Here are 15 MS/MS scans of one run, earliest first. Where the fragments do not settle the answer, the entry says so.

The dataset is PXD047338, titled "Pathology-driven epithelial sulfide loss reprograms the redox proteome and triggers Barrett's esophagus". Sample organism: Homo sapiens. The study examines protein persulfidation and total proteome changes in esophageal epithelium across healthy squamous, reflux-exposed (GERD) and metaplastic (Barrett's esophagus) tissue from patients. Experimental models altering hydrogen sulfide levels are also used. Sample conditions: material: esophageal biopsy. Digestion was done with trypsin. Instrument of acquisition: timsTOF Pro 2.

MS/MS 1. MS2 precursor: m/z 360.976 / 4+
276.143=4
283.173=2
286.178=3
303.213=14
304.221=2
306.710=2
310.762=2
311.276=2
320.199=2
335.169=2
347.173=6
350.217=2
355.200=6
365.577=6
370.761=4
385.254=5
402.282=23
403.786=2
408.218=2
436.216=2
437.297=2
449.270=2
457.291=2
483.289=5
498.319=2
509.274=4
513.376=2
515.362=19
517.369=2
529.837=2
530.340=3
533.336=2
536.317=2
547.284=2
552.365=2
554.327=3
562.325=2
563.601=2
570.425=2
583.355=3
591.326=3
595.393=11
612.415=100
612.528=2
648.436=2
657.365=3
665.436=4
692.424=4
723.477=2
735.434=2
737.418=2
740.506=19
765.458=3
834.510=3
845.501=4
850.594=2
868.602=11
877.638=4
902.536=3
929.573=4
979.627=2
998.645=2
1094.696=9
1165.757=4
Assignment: unidentified

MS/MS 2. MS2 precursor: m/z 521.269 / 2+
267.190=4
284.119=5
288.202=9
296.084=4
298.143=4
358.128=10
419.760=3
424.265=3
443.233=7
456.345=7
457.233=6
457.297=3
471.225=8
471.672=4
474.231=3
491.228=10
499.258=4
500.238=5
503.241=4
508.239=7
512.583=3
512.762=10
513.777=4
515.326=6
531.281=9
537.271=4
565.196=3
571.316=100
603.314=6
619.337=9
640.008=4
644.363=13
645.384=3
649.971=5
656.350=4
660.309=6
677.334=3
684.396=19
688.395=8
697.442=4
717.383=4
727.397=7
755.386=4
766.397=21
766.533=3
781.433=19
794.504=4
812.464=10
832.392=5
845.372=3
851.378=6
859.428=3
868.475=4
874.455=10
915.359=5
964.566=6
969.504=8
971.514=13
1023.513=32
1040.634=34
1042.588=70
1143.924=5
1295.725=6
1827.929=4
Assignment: GGDQIPADIR - favoured, 70%
Explained peaks:
y2: 288.20
y4-NH3: 457.23
b5: 471.23
prec-NH3++: 512.76
y5: 571.32
y6: 684.40
y7: 812.46

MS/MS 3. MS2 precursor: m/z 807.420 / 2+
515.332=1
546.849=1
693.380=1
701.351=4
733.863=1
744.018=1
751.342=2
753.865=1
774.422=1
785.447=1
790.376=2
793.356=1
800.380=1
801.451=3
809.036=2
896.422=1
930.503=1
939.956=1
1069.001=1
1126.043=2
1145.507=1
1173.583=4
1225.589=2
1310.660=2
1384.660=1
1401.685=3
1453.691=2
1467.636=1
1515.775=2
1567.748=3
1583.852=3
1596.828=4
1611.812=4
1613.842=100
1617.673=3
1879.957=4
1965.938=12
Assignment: VILDNEEQRELQK - probable, 90%
Explained peaks:
y11++: 701.35
y6: 801.45
y7: 930.50
y9: 1173.58
y11-NH3: 1384.66
y11: 1401.69
prec: 1613.84

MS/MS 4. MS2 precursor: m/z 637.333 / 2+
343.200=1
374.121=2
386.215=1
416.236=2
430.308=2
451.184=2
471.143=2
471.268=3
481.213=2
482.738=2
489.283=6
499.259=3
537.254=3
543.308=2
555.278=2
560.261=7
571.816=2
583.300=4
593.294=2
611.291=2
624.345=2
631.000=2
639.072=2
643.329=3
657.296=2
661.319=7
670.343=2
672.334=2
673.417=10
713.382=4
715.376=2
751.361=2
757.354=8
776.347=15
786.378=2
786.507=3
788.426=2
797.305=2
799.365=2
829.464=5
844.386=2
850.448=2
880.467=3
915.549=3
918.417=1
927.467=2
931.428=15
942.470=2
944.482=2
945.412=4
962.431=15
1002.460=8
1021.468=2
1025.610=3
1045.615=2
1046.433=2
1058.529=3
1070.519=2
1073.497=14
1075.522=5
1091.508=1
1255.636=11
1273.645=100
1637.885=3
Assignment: none found

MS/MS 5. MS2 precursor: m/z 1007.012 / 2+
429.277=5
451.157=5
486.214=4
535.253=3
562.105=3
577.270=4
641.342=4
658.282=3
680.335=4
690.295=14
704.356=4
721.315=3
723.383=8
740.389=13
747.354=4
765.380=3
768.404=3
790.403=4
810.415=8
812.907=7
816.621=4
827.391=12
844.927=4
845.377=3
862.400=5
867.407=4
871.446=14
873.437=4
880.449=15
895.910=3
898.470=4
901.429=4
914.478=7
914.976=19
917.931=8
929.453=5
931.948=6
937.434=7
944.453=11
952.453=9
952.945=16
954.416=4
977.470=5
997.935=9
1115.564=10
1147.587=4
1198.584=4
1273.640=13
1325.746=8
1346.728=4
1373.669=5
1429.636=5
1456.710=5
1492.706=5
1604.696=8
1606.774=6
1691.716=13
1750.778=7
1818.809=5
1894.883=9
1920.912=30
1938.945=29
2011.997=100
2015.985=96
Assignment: GQPVSTAVSAPNTVSSTPGQK - uncertain, 55%
Explained peaks:
y7: 704.36
b8: 740.39
b9-NH3: 810.42
b10-H2O: 880.45
b10: 898.47
y19++: 914.48
y11: 1115.56
y13: 1273.64
y20-NH3: 1938.95

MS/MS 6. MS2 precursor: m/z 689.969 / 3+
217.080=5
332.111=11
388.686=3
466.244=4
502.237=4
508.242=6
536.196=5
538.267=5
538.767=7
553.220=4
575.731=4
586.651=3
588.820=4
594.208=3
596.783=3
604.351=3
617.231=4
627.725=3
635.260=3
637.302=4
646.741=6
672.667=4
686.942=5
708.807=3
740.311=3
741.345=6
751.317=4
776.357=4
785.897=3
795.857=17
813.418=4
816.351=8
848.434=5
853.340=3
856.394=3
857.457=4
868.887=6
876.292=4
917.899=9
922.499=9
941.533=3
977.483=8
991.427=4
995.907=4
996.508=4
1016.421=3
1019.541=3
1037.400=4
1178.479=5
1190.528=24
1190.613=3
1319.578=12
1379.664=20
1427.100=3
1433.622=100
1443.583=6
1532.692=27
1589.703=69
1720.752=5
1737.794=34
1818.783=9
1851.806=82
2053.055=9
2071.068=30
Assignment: no reliable match

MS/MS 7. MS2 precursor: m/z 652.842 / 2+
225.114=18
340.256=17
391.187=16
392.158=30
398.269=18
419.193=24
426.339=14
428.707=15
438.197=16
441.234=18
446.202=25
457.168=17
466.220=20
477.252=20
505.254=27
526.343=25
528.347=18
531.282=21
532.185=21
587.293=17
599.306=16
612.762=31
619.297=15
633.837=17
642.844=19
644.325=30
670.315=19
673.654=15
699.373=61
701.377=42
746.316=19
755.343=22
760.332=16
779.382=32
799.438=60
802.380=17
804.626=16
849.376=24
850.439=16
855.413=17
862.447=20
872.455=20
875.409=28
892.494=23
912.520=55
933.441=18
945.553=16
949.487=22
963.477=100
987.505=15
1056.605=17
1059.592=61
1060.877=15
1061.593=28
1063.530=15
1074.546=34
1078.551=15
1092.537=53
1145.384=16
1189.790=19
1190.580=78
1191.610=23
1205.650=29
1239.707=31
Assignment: no reliable match

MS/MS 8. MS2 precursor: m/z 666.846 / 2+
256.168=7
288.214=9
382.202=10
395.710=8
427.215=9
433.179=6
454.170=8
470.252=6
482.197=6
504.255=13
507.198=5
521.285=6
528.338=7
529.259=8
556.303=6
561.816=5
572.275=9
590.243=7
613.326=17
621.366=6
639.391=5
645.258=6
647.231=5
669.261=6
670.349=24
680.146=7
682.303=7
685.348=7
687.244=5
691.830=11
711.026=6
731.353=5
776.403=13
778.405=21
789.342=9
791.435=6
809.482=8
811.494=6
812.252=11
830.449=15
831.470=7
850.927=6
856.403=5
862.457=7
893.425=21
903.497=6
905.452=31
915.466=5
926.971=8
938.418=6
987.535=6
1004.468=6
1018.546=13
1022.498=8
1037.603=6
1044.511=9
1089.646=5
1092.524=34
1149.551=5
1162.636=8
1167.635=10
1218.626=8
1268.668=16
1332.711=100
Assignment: unknown

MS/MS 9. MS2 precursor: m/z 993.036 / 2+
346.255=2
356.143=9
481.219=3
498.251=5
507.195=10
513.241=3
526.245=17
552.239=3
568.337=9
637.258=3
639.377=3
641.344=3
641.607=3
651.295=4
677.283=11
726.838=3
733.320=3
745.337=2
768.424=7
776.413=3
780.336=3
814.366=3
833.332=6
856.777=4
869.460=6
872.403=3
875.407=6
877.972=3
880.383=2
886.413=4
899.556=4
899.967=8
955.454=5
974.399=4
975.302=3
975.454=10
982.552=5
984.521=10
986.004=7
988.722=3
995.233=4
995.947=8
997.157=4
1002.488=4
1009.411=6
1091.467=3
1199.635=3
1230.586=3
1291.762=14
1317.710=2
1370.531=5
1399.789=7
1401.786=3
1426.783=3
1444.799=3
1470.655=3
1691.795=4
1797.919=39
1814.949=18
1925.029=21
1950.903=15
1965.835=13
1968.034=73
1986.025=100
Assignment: no reliable match

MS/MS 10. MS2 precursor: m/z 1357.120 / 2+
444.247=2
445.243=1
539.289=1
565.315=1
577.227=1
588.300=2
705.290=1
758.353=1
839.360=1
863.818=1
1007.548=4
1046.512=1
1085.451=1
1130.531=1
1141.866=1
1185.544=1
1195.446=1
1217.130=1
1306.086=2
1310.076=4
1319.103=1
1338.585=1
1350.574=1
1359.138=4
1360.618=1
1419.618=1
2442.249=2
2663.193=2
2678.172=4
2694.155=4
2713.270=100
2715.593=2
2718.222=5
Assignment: M(ox)DSNIQGIENPGFEASPPAQGIPEAK - uncertain, 60%
Explained peaks:
y4: 444.25
b5: 577.23
b6: 705.29
y10: 1007.55
b13: 1419.62
prec: 2713.27

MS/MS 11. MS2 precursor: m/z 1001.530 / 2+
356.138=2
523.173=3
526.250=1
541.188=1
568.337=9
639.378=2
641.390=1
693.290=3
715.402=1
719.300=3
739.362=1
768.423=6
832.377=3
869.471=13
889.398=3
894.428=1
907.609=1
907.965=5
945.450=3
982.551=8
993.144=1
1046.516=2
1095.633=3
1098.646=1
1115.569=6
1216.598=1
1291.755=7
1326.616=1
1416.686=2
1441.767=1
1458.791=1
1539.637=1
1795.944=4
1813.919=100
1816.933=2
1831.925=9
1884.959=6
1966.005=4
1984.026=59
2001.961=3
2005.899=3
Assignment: none found

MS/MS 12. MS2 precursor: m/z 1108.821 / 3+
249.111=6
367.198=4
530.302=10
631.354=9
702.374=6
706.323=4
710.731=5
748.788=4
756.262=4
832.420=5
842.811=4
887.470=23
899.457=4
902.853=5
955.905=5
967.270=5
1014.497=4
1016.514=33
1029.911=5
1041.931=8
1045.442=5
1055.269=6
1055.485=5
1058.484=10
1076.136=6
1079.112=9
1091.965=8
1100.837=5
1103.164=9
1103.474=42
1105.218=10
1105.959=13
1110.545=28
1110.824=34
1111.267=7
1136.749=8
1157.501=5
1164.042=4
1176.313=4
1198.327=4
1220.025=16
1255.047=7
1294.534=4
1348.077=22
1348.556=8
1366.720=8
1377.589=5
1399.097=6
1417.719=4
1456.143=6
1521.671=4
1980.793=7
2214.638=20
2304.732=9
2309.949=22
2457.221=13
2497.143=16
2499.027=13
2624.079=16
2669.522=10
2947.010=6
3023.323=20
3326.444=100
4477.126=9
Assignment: unknown

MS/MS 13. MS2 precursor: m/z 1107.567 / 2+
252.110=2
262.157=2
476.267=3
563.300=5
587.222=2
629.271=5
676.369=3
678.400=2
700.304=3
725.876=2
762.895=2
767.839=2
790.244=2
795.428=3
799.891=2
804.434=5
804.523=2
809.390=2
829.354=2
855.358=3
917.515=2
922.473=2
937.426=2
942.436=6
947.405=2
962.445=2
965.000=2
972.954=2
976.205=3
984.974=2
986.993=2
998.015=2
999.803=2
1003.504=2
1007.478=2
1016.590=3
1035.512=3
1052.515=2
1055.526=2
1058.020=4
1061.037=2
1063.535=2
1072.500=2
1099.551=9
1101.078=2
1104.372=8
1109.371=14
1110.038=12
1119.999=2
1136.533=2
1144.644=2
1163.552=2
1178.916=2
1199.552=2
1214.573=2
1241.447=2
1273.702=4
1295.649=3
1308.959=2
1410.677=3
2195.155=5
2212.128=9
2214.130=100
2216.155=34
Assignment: LQEEEAELQQVLQLSLTDK - probable, 90%
Explained peaks:
y4: 476.27
y5: 563.30
b5: 629.27
y6: 676.37
b6: 700.30
y7: 804.43
b7: 829.35
y8: 917.52
y16++: 922.47
b8: 942.44
y17++: 986.99
y9: 1016.59
y10: 1144.64
b12: 1410.68
prec: 2214.13

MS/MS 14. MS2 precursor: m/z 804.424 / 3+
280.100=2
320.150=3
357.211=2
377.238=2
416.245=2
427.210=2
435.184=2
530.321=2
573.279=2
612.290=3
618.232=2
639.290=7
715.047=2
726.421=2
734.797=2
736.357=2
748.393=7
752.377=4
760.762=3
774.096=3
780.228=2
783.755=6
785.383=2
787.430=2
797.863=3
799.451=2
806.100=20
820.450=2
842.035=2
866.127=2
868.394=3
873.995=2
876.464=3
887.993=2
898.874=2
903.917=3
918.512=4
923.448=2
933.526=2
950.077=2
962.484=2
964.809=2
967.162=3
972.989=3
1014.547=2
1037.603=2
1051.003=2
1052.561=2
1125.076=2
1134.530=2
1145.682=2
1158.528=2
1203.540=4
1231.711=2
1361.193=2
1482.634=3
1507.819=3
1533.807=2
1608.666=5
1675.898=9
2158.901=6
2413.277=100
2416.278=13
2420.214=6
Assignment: unidentified

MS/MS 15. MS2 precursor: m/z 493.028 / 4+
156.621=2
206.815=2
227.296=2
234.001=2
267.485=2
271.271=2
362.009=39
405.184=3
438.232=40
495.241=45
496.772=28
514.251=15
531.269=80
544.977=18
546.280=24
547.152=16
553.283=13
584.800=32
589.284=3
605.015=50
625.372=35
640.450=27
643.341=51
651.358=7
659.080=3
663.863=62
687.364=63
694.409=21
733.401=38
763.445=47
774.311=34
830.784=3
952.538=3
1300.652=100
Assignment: unidentified